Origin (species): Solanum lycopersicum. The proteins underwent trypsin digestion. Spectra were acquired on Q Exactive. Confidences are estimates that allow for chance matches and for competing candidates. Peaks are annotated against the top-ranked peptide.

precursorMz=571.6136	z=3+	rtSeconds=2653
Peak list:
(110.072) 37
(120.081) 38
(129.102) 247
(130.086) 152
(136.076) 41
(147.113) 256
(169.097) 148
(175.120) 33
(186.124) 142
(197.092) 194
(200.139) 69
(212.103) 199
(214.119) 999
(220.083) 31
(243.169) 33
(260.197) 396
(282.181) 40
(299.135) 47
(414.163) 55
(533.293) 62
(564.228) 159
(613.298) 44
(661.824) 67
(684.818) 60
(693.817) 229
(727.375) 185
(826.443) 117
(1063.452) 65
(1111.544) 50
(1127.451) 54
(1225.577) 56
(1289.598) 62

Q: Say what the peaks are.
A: 147.113 -> y(1) +K, 260.197 -> y(2) +I, 533.293 -> y(5) +TGD, 727.375 -> y(7) +GH, 826.443 -> y(8) +V, 693.817 -> y(13)^2+, 214.119 -> b(2) +VN, 129.102 -> y(1)-H2O, 130.086 -> y(1)-NH3, 243.169 -> y(2)-NH3, 1111.544 -> y(11)-CH4SO, 1225.577 -> y(12)-CH4SO, 661.824 -> y(13)-CH4SO^2+, 684.818 -> y(13)-H2O^2+, 197.092 -> b(2)-NH3, 186.124 -> a(2), 212.103 -> int. PN, 299.135 -> int. PNS, 414.163 -> int. PNSD, 110.072 -> immonium H

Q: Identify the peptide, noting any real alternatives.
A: VNLPNSDM(+15.99)VGHTGDIK
Confidence: high, 99%

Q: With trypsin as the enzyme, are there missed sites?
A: No missed sites.